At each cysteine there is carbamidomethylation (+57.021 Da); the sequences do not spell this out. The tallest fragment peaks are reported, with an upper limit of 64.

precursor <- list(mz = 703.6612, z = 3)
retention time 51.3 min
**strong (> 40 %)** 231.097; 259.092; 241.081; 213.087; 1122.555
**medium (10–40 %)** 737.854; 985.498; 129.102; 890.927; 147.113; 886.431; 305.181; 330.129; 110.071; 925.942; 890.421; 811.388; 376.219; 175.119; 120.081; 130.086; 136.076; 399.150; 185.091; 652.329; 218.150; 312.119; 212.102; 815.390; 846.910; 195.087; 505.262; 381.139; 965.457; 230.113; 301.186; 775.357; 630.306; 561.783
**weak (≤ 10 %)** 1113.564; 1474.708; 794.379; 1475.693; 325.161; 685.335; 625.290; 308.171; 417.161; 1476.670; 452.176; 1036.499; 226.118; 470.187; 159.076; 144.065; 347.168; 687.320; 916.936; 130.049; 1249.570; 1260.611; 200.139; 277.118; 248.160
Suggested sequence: [+42.0106]-SEASAFGASHHVAYFEASAK - firm, 99%
PTMs: acetylation on the N-terminus; Formula: C94H133N25O31; Error: +0.9 ppm; Source protein: Ras-related protein R-Ras (RRAS, P10301); Location: 155-174; Organism: Homo sapiens; Order not fixed by the main ion series: G7-S9
Interpreted peaks: 147.113: y1, 218.150: y2, 305.181: y3, 376.219: y4, 505.262: y5, 652.329: y6, 815.390: y7, 886.431: y8, 985.498: y9, 1122.555: y10, 561.783: y10++, 630.306: y11++, 1474.708: y14, 737.854: y14++, 811.388: y15++, 846.910: y16++, 890.421: y17++, 925.942: y18++, 130.049: b1, 259.092: b2, 330.129: b3, 417.161: b4, 129.102: y1-H2O, 130.086: y1-NH3, 200.139: y2-H2O, 916.936: y18-H2O++, 241.081: b2-H2O, 312.119: b3-H2O, 399.150: b4-H2O, 470.187: b5-H2O, 231.097: a2, 159.076: int AS, 212.102: int ASA-H2O, 230.113: int ASA, 277.118: int FE, 308.171: int HVA, 347.168: int AFGA, 110.071: H immonium, 120.081: F immonium, 136.076: Y immonium, 890.927: y17++ isotope

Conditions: The sample was prepared from Homo sapiens. Conditions of this sample: clinical group: histologically normal; time: adult; material: testis; extract: SDS-PAGE gel protein fractionation; method: gel fractionation, LTQ Orbitrap Elite; fraction: 19. The proteins had been digested by trypsin. Fragmentation by HCD.